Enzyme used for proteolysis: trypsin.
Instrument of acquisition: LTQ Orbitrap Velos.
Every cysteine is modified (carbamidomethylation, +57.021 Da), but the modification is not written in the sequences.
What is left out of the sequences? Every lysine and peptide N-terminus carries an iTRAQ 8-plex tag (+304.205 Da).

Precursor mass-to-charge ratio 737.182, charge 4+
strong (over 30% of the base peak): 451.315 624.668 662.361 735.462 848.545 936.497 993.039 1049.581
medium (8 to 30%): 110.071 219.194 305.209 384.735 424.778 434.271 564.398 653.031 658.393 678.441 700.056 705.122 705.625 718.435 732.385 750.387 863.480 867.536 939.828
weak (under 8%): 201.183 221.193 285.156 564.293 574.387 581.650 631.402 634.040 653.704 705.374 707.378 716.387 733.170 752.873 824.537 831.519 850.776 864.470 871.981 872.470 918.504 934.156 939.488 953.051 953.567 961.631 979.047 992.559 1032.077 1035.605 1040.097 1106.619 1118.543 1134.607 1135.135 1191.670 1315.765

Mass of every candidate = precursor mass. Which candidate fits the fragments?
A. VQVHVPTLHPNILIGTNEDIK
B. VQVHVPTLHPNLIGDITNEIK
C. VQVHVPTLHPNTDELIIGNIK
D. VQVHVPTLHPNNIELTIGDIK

Answer: C, VQVHVPTLHPNTDELIIGNIK.

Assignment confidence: confident
Annotated peaks:
- 110.071: imm. H
- 285.156: IGN internal
- 305.209: cleaved tag
- 384.735: b4^2
- 424.778: y5^2
- 434.271: b5^2
- 451.315: y1
- 564.398: y2
- 581.650: b13^3
- 624.668: b14^3
- 631.402: b3
- 658.393: b9^2
- 662.361: b15^3
- 678.441: y3
- 700.056: b16^3
- 718.435: y4-NH3
- 735.462: y4
- 831.519: y5-NH3
- 848.545: y5
- 863.480: b13-NH3^2
- 867.536: b5
- 871.981: b13^2
- 936.497: b14^2
- 961.631: y6
- 993.039: b15^2
- 1040.097: y16^2
- 1049.581: b16^2
- 1191.670: b19^2
- 1315.765: b9